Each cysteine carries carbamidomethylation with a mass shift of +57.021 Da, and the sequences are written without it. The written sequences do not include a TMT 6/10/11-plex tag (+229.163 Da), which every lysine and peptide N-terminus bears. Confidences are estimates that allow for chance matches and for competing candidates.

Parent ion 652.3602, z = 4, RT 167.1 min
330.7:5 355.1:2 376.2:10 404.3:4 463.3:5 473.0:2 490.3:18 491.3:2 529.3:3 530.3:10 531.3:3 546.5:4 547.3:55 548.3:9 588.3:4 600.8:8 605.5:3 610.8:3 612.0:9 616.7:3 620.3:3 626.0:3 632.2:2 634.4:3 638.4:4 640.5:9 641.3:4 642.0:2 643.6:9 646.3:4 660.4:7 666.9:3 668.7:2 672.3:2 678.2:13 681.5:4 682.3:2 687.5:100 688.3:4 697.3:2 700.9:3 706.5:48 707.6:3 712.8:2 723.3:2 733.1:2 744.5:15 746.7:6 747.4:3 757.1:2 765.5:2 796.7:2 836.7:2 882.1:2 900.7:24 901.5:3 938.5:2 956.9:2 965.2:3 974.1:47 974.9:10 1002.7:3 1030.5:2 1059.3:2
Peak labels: 376.2 (y1 +K), 547.3 (y3 +GN), 660.4 (y4 +L), 706.5 (y16^3+), 666.9 (b9^2+), 723.3 (b10^2+ +L), 900.7 (b13^2+ +PEQ), 974.1 (b14^2+ +F), 530.3 (y3-17), 490.3 (y2 or b2), 531.3 (y3-17 M+1), 548.3 (y3 M+1)
What it could be:
#1 FLVHDSFWALPEQFLGNK [confident]
Chemical formula: C120[13C]8H186N26[15N]2O30
Precursor mass error: +0.7 ppm
Intensity explained: 44%
Bond coverage: 7 of 17
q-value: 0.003
From protein: Basement membrane-specific heparan sulfate proteoglycan core protein (HSPG2, P98160)
Residues: 589-606
Measured neutral mass: 2605.412 Da
Residues the ladder does not order: F1-L2, V3-A9, P11-Q13, G16-N17

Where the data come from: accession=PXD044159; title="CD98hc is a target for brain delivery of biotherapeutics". Organism: Homo sapiens. Protease for the digest: trypsin. The fragmentation method was CID, and the measurements were made on Orbitrap Fusion. Fragment masses are of low resolution, good to about 0.5 m/z.